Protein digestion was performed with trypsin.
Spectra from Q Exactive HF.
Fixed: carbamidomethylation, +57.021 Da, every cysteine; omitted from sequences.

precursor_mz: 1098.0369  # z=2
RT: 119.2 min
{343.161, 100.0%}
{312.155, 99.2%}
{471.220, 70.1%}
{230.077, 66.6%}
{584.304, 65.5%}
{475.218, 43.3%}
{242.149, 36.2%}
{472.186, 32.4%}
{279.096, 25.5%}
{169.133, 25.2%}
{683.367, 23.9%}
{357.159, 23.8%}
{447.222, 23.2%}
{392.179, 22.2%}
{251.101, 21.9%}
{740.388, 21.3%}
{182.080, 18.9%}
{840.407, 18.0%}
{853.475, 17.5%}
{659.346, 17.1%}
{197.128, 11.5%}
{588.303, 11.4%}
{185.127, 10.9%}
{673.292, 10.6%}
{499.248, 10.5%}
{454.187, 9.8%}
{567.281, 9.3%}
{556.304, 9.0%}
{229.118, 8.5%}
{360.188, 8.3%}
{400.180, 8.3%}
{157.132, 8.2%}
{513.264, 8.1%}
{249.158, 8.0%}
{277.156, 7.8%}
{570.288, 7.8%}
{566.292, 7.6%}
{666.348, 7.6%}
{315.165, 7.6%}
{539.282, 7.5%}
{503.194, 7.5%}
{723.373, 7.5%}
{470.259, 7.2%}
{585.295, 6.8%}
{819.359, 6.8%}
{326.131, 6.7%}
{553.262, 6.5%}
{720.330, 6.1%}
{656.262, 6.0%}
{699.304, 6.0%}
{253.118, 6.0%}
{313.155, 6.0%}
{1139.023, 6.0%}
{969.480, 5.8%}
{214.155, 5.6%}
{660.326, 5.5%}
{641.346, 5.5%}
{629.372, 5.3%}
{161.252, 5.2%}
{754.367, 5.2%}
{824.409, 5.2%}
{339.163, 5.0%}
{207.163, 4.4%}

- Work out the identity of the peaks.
  - 157.132: internal LA-CO
- 169.133: internal PV-CO
- 182.080: y1
- 185.127: internal LA
- 197.128: internal PV
- 214.155: internal IQ-CO
- 229.118: internal DI
- 230.077: b2
- 242.149: internal IQ
- 249.158: internal YL-CO
- 251.101: internal DY-CO
- 253.118: y2
- 277.156: internal YL
- 279.096: internal DY
- 312.155: internal PVD
- 313.155: internal PVD M+1
- 315.165: a3
- 326.131: b3-NH3
- 343.161: b3
- 357.159: internal CPV
- 392.179: internal DYL
- 400.180: internal GIND
- 454.187: b4-NH3
- 470.259: internal DIQI
- 471.220: b4
- 472.186: internal CPVD
- 475.218: internal PVDY
- 503.194: internal NDLC
- 556.304: a5
- 566.292: b5-H2O
- 567.281: b5-NH3
- 584.304: b5
- 588.303: internal PVDYL
- 659.346: internal PVDYLA
- 666.348: b6-NH3
- 683.367: b6
- 723.373: b7-NH3
- 740.388: b7
- 840.407: y7
- 853.475: b8

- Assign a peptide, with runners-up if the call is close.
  {"NDIQIVGINDLCPVDYLAY": "very high"}

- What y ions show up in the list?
  y1, y2 and y7.

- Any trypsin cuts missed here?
  There are none.

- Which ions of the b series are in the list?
  b2, b3, b4, b5, b6, b7 and b8.